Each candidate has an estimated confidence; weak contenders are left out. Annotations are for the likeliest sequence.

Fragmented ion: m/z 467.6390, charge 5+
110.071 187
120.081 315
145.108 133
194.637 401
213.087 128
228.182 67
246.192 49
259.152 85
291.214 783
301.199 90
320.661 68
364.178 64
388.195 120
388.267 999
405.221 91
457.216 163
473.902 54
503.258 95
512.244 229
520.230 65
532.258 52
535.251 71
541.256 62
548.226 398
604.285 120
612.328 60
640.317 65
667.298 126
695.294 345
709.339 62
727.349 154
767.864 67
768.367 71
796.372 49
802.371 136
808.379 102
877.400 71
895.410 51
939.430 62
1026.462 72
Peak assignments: y1+ +K[+144.1021] (291.214); y2+ +P (388.267); y2++ (194.637); b1+ +[+144.1021]-N (259.152); b2+ +E (388.195); b3+ +C[+57.0215] (548.226); b4+ +F (695.294); b5+ +L (808.379); b6+ +S (895.410); b9+++ +HK[+144.1021]D (473.902); b10++ +D (767.864); b10+++ (512.244); b11+++ +S (541.256); b6-H2O+ (877.400); b11-H2O++ (802.371); a3+ (520.230); a4+ (667.298); internal PD (213.087); internal K[+144.1021]DD (503.258); internal HK[+144.1021]DD (640.317); immonium H (110.071); immonium F (120.081); whole tag (145.108); b10++ 13C (768.367)
Sequence: [+144.1021]-NEC[+57.0215]FLSHK[+144.1021]DDSPDLPK[+144.1021] (0.99)
Mods: an iTRAQ 4-plex tag on the N-terminus, carbamidomethylation on C3, an iTRAQ 4-plex tag on K8 and an iTRAQ 4-plex tag on K16
Calculated monoisotopic mass: 2333.1687 Da
Precursor error: -4.3 ppm
Bonds covered: 11 of 15
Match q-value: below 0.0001
Protein: Albumin (ALB, P02769)
Measured neutral mass: 2333.159 Da
Order taken from the database: H7-D9, P12-L14

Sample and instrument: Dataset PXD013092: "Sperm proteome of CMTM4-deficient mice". Species sampled: Mus musculus. Experimental condition: material: sperm; itraq mix: Cmtm4 knockout and wild type. Digestion: trypsin. Acquisition was done on Q Exactive.